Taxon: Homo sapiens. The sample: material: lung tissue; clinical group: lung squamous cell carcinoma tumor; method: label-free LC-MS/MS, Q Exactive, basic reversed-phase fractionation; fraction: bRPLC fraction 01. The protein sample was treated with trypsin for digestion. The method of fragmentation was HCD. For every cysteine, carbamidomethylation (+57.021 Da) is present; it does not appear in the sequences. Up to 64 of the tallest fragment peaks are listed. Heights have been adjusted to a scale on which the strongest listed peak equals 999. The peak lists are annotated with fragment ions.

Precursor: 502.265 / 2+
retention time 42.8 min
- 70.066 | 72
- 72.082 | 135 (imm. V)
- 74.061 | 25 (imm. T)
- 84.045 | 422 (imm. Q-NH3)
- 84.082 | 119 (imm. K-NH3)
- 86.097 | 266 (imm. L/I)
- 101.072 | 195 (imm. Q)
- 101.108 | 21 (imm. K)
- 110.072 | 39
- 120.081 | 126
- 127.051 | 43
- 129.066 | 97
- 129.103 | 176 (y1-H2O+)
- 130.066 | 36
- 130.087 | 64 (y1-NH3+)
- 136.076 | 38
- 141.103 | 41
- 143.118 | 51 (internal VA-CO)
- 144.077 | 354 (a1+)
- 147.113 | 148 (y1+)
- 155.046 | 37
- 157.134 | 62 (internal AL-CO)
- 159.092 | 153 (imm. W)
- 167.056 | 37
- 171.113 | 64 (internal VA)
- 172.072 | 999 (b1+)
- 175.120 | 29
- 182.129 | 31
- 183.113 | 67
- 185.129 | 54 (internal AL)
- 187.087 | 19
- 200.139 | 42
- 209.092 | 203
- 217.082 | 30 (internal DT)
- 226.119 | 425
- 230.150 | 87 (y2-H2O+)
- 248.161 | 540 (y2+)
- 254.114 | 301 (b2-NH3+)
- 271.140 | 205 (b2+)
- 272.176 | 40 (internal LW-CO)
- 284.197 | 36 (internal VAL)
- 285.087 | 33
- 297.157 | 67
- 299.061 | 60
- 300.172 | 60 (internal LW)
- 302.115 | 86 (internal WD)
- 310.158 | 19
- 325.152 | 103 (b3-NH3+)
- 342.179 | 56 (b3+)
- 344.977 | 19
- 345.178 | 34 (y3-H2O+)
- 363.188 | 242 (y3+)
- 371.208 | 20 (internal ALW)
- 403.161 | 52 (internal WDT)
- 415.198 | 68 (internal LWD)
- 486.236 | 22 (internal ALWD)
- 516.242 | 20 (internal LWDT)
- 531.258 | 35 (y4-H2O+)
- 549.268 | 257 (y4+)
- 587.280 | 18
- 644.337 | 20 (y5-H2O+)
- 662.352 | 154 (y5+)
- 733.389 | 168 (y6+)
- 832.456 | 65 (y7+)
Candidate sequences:
* [Carbamyl]-QVALWDTK (99%)
Chemical formula: C45H70N12O14; Calculated monoisotopic mass: 1002.5134 Da; Intensity explained: 79%; Bonds covered: 7 of 7; From protein: Coronin-1A (CORO1A, P31146); Residues: 246-253; Organism: Homo sapiens; Measured neutral mass: 1002.515 Da; Order not shown by the fragments: none